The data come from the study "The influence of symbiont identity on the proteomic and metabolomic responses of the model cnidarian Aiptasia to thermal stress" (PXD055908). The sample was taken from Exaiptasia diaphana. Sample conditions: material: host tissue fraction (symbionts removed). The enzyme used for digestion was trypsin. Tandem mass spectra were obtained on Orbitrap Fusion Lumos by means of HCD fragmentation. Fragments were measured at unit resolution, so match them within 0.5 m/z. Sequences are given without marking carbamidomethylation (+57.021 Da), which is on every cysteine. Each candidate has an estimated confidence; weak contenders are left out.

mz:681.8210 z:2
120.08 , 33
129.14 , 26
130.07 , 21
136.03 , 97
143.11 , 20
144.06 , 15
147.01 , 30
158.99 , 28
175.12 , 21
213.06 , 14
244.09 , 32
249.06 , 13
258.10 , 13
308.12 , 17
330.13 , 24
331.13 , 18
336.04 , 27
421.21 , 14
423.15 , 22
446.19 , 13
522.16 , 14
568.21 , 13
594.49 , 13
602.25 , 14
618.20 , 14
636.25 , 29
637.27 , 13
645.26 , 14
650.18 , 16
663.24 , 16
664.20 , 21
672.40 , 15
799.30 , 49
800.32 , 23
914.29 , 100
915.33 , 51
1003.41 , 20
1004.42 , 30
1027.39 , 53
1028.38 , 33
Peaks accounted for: 175.12 = y1+ | 423.15 = y3+ | 522.16 = y4+ | 636.25 = y5+ | 799.30 = y6+ | 914.29 = y7+ | 1027.39 = y8+ | 336.04 = b3+ | 258.10 = y2-H2O+ | 618.20 = y5-H2O+ | 308.12 = a3+ | 421.21 = a4+ | 120.08 = imm. F | 136.03 = imm. Y | 637.27 = y5+ iso1 | 800.32 = y6+ iso1 | 915.33 = y7+ iso1 | 1028.38 = y8+ iso1
Putative IDs:
#1 DGYLDYNVFTR (0.99)
Modifications: none
Calculated monoisotopic mass: 1361.6252 Da
Explained intensity: 59%
Protein's organism: Exaiptasia diaphana
Neutral mass: 1361.627 Da
Residues the ladder does not order: D1-Y3, F9-T10